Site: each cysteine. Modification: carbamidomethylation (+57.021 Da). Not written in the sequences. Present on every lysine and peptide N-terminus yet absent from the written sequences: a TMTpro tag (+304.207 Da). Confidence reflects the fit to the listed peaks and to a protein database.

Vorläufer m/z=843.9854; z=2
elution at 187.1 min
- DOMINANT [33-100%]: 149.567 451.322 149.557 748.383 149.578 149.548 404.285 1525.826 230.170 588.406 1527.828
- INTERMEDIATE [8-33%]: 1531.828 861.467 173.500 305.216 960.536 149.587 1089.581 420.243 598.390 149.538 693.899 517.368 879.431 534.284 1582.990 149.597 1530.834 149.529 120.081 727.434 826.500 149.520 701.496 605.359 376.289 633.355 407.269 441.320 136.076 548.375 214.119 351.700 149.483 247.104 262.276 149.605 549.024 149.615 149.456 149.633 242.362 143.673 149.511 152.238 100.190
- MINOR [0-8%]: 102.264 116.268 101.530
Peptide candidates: {"DNVDLVEFK": "very strong"}
Modifications: only the fixed ones; Theoretical neutral mass: 1685.9485 Da; Explained intensity: 28%; From protein: Arylamine N-acetyltransferase 2 (Nat2, P50295); Precursor neutral mass: 1685.956 Da
Annotation: 451.322: y1 | 748.383: b4 | 861.467: b5 | 305.216: whole tag | 960.536: b6 | 1089.581: b7 | 420.243: b1 | 598.390: y2 | 534.284: b2 | 120.081: imm(F) | 727.434: y3 | 826.500: y4 | 605.359: a3 | 633.355: b3

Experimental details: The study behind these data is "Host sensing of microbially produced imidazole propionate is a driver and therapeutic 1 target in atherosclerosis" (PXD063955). The sample analysed here came from Mus musculus. Enzyme used for proteolysis: trypsin. The peptide ions were fragmented by HCD; the mass spectrometer was Orbitrap Fusion.